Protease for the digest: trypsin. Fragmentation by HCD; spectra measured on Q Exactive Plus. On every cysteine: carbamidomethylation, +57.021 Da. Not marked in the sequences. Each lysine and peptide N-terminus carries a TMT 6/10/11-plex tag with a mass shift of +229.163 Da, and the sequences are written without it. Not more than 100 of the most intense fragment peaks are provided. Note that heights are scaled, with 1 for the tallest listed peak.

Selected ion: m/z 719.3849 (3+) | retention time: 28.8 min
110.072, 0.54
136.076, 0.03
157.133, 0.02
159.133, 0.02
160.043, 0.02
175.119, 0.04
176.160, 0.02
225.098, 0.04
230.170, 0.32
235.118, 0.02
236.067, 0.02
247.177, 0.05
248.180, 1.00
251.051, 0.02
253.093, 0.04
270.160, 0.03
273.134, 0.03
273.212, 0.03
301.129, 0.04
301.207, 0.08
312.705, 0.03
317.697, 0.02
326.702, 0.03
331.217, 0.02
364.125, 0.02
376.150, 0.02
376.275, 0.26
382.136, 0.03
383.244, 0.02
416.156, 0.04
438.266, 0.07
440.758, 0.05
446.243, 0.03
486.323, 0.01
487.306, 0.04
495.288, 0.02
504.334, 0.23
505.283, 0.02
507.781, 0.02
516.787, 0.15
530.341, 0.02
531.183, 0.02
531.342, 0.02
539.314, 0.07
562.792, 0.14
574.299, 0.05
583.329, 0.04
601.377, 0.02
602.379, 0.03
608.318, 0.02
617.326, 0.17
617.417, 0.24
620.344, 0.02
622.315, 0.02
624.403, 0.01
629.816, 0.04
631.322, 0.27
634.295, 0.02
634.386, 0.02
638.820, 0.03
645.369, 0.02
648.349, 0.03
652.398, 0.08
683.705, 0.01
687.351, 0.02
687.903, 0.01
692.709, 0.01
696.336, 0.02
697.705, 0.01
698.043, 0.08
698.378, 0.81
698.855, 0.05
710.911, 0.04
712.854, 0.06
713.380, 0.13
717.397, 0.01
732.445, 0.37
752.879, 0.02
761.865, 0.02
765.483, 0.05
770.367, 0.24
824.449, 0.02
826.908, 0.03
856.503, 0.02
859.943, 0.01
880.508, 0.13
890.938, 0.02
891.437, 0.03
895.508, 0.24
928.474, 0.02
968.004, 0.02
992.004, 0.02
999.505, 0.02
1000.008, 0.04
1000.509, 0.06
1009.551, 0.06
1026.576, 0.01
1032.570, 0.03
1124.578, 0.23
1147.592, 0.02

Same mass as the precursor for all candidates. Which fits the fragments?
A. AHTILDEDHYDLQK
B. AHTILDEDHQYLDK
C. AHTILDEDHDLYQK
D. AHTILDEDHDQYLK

The answer is A.

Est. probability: 0.99
Peak labels: 110.072: imm. H, 136.076: imm. Y, 225.098: DH-CO internal, 230.170: tag ion, 253.093: DH internal, 270.160: b3 2+, 273.134: HY-CO internal, 273.212: a1, 301.129: HY internal, 301.207: b1, 317.697: b4-H2O 2+, 326.702: b4 2+, 364.125: EDH-H2O internal, 376.275: y1, 382.136: EDH internal, 383.244: b5 2+, 416.156: DHY internal, 438.266: b2, 440.758: b6 2+, 486.323: y2-H2O, 487.306: y2-NH3, 504.334: y2, 505.283: b7 2+, 507.781: y6-H2O 2+, 516.787: y6 2+, 531.183: DHYD internal, 539.314: b3, 562.792: b8 2+, 574.299: y7 2+, 617.417: y3, 622.315: b9-H2O 2+, 624.403: a4, 629.816: y8-H2O 2+, 631.322: b9 2+, 634.386: b4-H2O, 638.820: y8 2+, 652.398: b4, 696.336: y9 2+, 712.854: b10 2+, 713.380: p-H2O 3+, 732.445: y4, 752.879: y10 2+, 765.483: b5, 770.367: b11 2+, 826.908: b12 2+, 859.943: y12 2+, 880.508: b6, 890.938: b13 2+, 891.437: b13 2+ M+1, 895.508: y5, 928.474: y13 2+, 1009.551: b7, 1032.570: y6, 1124.578: b8, 1147.592: y7